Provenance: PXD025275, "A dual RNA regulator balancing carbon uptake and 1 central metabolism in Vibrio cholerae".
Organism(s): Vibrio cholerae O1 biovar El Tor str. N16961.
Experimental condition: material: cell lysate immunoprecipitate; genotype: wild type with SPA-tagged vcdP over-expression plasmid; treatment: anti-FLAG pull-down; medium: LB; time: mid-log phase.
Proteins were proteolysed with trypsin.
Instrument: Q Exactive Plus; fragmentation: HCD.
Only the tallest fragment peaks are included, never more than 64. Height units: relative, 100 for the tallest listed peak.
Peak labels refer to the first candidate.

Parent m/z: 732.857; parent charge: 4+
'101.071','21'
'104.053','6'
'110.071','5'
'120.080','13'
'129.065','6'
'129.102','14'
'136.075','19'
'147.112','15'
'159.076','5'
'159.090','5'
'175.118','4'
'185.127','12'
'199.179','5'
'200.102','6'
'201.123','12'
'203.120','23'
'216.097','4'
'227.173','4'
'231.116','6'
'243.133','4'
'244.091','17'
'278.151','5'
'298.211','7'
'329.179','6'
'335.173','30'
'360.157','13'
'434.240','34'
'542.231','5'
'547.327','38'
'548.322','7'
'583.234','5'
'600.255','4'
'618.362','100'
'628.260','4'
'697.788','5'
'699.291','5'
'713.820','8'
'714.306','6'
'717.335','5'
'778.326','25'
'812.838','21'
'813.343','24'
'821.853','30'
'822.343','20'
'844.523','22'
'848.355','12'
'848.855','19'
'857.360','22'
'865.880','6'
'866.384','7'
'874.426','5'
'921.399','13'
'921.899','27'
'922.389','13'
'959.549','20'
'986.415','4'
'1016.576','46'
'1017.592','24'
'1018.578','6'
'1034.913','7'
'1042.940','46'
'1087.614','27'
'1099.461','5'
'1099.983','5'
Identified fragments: y6 = 618.362, b19²⁺ = 1042.940, y10 = 1016.576, y5 = 547.327, y4 = 434.240, y3 = 335.173, b14²⁺ = 821.853, y11 = 1087.614, b16²⁺ M+1 = 921.899, b13²⁺ = 778.326, b7 = 813.343, a2 = 203.120, b15²⁺ = 857.360, y8 = 844.523, imm(Q) = 101.071, b14-H2O²⁺ = 812.838, y9 = 959.549, b15-NH3²⁺ = 848.855, int. NE = 244.091, y1 = 147.112, y1-H2O = 129.102, b16²⁺ = 921.399, b3 = 360.157, b15-H2O²⁺ = 848.355, int. IA = 185.127, b12²⁺ = 713.820, int. IIA = 298.211, imm(M) = 104.053, int. AG = 129.065, int. AQ = 200.102, b2 = 231.116, int. II-CO = 199.179, y2 = 278.151, b6 = 699.291, imm(H) = 110.071, int. SA = 159.076, int. NE-CO = 216.097, int. II = 227.173, b5 = 628.260
Sequence: MVEMHANDRNEVESAQAGDIIAIVGMK - high, 99%
Mods: none
Matched intensity: 79%
Backbone bonds with an ion: 19 of 26
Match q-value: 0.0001
Order not shown by the fragments: M1-V2, M4-H5, D8-V12